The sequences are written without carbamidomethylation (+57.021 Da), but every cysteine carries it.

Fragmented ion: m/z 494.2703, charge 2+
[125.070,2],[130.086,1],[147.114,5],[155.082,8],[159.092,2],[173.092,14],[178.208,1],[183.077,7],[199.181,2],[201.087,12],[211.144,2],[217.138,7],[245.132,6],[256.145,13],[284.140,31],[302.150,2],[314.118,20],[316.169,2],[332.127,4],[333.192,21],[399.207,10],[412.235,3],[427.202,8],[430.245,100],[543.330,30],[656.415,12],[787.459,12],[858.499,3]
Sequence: EAMLIPWK, 99%
Modifications: none
Calculated mass: 986.5259 Da
Precursor mass error: +0.1 ppm
Bonds covered: 7 of 7
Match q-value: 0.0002
Peak annotations: 130.086 y1-NH3, 147.114 y1, 159.092 imm W, 173.092 a2, 183.077 b2-H2O, 201.087 b2, 211.144 internal IP, 217.138 internal ML-CO, 245.132 internal ML, 256.145 internal PW-CO, 284.140 internal PW, 314.118 b3-H2O, 316.169 y2-NH3, 332.127 b3, 333.192 y2, 412.235 y3-H2O, 427.202 b4-H2O, 430.245 y3, 543.330 y4, 656.415 y5, 787.459 y6, 858.499 y7

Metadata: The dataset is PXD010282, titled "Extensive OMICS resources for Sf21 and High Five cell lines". Organisms in this study: Spodoptera frugiperda and Trichoplusia ni. The sample: strain: High Five; material: cells; extract: tryptic peptides, high pH reversed-phase prefractionated; method: MaxQuant Andromeda peak list, HCD FTMS. The digesting enzyme was trypsin. Fragment peaks have been charge-reduced to 1+ wherever their charge could be determined.